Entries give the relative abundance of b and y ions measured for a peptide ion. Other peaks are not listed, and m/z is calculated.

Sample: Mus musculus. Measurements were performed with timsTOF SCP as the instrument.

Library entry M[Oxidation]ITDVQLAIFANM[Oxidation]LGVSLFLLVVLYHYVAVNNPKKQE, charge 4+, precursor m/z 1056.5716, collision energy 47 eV
261.127 754 b2
362.174 467 b3
477.201 999 b4
514.280 742 y9++
576.270 293 b5
629.362 323 y5
645.346 359 y11++
704.328 610 b6
817.412 568 b7
888.450 455 b8
901.483 981 y15++
1001.534 544 b9
1007.560 712 y17++
1027.553 509 y9
1237.694 401 y21++

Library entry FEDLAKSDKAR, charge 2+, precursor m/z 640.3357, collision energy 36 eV
246.156 176 y2
277.118 160 b2
374.251 479 y3
392.145 950 b3
489.278 215 y4
505.229 287 b4
576.266 233 b5
576.310 864 y5
704.361 269 b6
704.405 999 y6
775.442 652 y7
888.526 269 y8
906.420 163 b8
1003.553 235 y9
1105.552 205 b10
1132.596 184 y10

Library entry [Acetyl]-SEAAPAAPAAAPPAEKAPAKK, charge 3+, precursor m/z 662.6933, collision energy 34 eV
259.092 324 b2
275.208 133 y2
330.130 999 b3
346.245 104 y3
401.167 423 b4
443.298 249 y4
470.285 194 y9++
514.335 163 y5
518.811 545 y10++
554.330 104 y11++
569.257 248 b6
589.848 246 y12++
625.367 223 y13++
640.294 45 b7
642.430 38 y6
673.893 417 y14++
709.412 118 y15++
744.930 245 y16++
771.472 143 y7
793.457 763 y17++
828.975 302 y18++
842.509 134 y8
864.494 222 y19++
939.562 106 y9
950.458 209 b11
1036.615 174 y10
1107.652 118 y11
1178.689 184 y12
1346.779 71 y14

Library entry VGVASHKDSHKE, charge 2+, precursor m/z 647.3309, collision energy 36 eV
256.166 420 b3
276.155 999 y2
327.203 173 b4
413.214 310 y3
414.235 168 b5
500.246 804 y4
551.294 310 b6
615.273 484 y5
679.389 436 b7
743.368 749 y6
794.416 820 b8
880.427 700 y7
881.448 400 b9
967.459 629 y8
1018.506 582 b10
1038.496 463 y9
1137.565 145 y10
1146.601 47 b11
1194.586 129 y11

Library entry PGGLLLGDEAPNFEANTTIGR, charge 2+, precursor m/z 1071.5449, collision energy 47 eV
212.103 372 b3
325.187 307 b4
345.224 495 y3
438.271 999 b5
446.272 327 y4
551.355 275 b6
608.377 262 b7
661.363 278 y6
723.404 271 b8
732.400 129 y7
852.446 340 b9
923.483 349 b10
1219.607 301 y11
1534.713 197 y14

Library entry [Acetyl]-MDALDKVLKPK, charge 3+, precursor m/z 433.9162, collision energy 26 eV
244.166 299 y2
289.085 223 b2
360.122 502 b3
372.261 597 y3
470.813 66 y8++
485.345 399 y4
506.332 456 y9++
563.845 999 y10++
584.413 512 y5
712.508 189 y6
827.535 251 y7
940.619 170 y8